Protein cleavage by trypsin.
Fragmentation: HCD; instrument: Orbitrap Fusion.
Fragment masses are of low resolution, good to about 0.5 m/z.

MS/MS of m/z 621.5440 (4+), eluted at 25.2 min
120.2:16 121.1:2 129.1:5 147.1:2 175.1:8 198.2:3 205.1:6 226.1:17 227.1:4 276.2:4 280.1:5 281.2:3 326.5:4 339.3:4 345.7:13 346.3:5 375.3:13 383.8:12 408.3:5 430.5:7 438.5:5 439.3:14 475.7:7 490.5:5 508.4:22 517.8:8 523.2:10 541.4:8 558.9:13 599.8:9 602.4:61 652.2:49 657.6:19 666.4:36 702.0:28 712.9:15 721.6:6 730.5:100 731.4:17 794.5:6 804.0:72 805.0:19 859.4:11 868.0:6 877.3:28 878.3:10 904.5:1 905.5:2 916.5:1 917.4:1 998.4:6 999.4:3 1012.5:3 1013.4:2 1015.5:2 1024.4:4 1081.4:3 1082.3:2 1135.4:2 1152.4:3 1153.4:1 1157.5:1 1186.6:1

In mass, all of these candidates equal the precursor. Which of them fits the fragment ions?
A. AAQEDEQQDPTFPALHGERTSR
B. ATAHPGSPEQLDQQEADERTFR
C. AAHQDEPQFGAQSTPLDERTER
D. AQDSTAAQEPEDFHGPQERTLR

(C)
Matched fragment ions of the b and y series: 6 for A, 8 for B, 28 for C and 4 for D.

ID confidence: very high, 99%
Fragment assignments:
| m/z | ion |
|---|---|
| 120.2 | imm F |
| 175.1 | y1 |
| 280.1 | b3 |
| 345.7 | y5^2 |
| 375.3 | b7^2 |
| 408.3 | b4 |
| 439.3 | b8^2 |
| 508.4 | y8^2 |
| 523.2 | b5 |
| 541.4 | b10^2 |
| 558.9 | y9^2 |
| 602.4 | y10^2 |
| 652.2 | b6 |
| 666.4 | y11^2 |
| 702.0 | y12^2 |
| 730.5 | y13^2 |
| 804.0 | y14^2 |
| 868.0 | y15^2 |
| 877.3 | b8 |
| 878.3 | b8 isotope |
| 998.4 | y8-17 |
| 999.4 | y8-17 isotope |
| 1015.5 | y8 |
| 1024.4 | b9 |
| 1081.4 | b10 |
| 1082.3 | b10 isotope |
| 1152.4 | b11 |
| 1153.4 | b11 isotope |